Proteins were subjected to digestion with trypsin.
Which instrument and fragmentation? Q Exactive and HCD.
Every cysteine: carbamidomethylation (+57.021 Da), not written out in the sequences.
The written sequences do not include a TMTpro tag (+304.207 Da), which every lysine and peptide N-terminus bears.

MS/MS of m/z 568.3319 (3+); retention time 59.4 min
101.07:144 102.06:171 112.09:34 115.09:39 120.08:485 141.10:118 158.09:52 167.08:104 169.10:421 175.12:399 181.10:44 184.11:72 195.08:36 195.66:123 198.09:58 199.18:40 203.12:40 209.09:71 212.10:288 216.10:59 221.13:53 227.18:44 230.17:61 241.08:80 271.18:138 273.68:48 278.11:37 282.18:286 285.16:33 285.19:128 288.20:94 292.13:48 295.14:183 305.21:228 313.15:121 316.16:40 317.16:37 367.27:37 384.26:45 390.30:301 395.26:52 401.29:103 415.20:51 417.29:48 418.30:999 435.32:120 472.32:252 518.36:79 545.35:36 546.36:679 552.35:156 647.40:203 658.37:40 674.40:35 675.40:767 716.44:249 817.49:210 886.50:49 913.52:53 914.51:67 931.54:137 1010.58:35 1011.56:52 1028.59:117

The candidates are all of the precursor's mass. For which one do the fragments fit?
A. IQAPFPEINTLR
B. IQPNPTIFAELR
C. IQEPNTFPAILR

Option: C; peptide: IQEPNTFPAILR.

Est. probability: 0.99
Matched peaks: {"418.30": "b1", "675.40": "b3", "546.36": "b2", "120.08": "F immonium", "169.10": "int. PA", "175.12": "y1", "390.30": "a1", "212.10": "int. PN", "282.18": "int. PAI", "472.32": "y4", "716.44": "y6", "305.21": "whole tag", "817.49": "y7", "647.40": "a3", "295.14": "int. PNT-H2O", "102.06": "E immonium", "552.35": "y5-NH3", "101.07": "Q immonium", "271.18": "y2-NH3", "931.54": "y8", "285.19": "y5²⁺", "313.15": "int. PNT", "141.10": "int. PA-CO", "1028.59": "y9", "401.29": "y3", "288.20": "y2", "518.36": "a2", "184.11": "int. PN-CO", "914.51": "y8-NH3", "216.10": "int. NT", "198.09": "int. NT-H2O", "913.52": "y8-H2O", "1011.56": "y9-NH3", "158.09": "y1-NH3", "395.26": "int. PAIL", "886.50": "b5", "384.26": "y3-NH3", "227.18": "int. IL", "199.18": "int. IL-CO", "316.16": "int. FPA", "658.37": "b3-NH3", "1010.58": "y9-H2O", "112.09": "R-NH3 immonium"}